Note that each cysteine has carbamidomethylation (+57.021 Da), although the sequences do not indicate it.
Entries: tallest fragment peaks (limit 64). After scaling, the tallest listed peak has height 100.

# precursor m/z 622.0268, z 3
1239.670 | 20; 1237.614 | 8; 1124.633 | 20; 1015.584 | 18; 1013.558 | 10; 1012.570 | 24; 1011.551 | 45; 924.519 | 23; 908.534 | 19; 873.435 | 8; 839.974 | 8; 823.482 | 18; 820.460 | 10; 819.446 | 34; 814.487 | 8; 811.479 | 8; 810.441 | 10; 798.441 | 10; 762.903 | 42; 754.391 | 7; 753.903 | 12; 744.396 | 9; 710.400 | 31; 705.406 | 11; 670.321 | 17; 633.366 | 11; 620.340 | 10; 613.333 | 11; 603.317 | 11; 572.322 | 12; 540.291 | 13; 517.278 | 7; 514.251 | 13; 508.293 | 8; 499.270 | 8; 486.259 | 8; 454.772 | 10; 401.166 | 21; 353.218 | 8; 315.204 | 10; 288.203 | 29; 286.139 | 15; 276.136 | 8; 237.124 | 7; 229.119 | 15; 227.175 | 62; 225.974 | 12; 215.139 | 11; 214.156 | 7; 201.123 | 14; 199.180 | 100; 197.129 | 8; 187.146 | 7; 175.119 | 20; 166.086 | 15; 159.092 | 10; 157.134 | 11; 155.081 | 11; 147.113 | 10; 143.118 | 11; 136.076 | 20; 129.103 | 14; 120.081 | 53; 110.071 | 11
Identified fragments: 175.12: y1 +R; 288.20: y2 +L; 540.29: y4 +HD; 710.40: y6 +GL; 823.48: y7 +I; 924.52: y8 +T; 1011.55: y9 +S; 1124.63: y10 +I; 1239.67: y11 +D; 620.34: y11++; 762.90: y14++ +DGI; 819.45: y15++ +I; 227.18: b2 +IL; 753.90: y14-H2O++; 754.39: y14-NH3++; 810.44: y15-H2O++; 199.18: a2; 187.15: TI-CO internal; 197.13: TI-H2O internal; 201.12: IS internal; 215.14: TI internal; 229.12: ID internal; 286.14: IDG internal; 401.17: DGID internal; 110.07: imm. H
Best match: ILIDGIDISTIGLHDLR - fairly confident
Chemical formula: C83H142N22O26
Precursor mass error: +6.4 ppm
Backbone bonds with an ion: 11 of 16
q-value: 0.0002
Residues the ladder does not order: D4-I6, G12-L13, H14-D15
Likely co-fragmented peptide: QLFQIIDTPFLVHPAK, 3+, precursor 623.02. Ions: 147.11: y1; 315.20: y3; 517.28: b4; 811.48: y7; 908.53: y8

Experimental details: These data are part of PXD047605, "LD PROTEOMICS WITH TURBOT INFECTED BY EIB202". The biological source of the sample is Scophthalmus maximus. Conditions of this sample: material: liver lipid droplets; time: 48 hours post-injection; treatment: PBS injection (control). Proteins were proteolysed with trypsin. Mass spectrometer Q Exactive HF, fragmentation HCD.